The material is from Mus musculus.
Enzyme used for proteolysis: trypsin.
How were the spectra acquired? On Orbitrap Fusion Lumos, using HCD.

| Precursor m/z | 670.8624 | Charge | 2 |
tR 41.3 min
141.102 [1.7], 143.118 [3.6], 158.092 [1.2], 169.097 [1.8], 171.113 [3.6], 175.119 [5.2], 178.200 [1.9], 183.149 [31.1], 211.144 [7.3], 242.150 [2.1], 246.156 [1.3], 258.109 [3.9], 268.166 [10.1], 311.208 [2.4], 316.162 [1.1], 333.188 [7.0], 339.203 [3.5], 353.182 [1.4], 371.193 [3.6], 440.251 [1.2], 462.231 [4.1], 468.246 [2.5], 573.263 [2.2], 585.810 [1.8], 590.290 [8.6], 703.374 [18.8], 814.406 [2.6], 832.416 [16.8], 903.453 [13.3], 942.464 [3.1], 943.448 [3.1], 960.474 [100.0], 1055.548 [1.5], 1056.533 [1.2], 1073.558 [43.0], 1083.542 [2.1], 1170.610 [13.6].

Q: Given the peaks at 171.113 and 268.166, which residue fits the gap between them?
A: Delta = 97.053; match: proline (P) (residue mass 97.053).

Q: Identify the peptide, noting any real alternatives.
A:
  VAPLGAELQESAR - very strong, 99%

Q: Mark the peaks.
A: 141.102 internal AP-CO; 143.118 a2; 158.092 y1-NH3; 169.097 internal AP; 171.113 b2; 175.119 y1; 183.149 internal PL-CO; 211.144 internal PL; 242.150 internal LQ; 246.156 y2; 258.109 internal QE; 268.166 b3; 316.162 y3-NH3; 333.188 y3; 339.203 internal APLG; 353.182 internal ELQ-H2O; 371.193 internal ELQ; 462.231 y4; 468.246 internal PLGAE; 573.263 y5-NH3; 585.810 y11^2; 590.290 y5; 703.374 y6; 814.406 y7-H2O; 832.416 y7; 903.453 y8; 942.464 y9-H2O; 943.448 y9-NH3; 960.474 y9; 1055.548 y10-H2O; 1056.533 y10-NH3; 1073.558 y10; 1170.610 y11

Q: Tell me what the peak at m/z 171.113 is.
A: The peak at m/z 171.113 is assigned to b2, which represents the first 2 residues (VA), charge 1+.

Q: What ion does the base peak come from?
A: The m/z 960.474 peak is y9, meaning the last 9 residues (GAELQESAR), charge 1+.

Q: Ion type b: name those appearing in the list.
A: b2 and b3.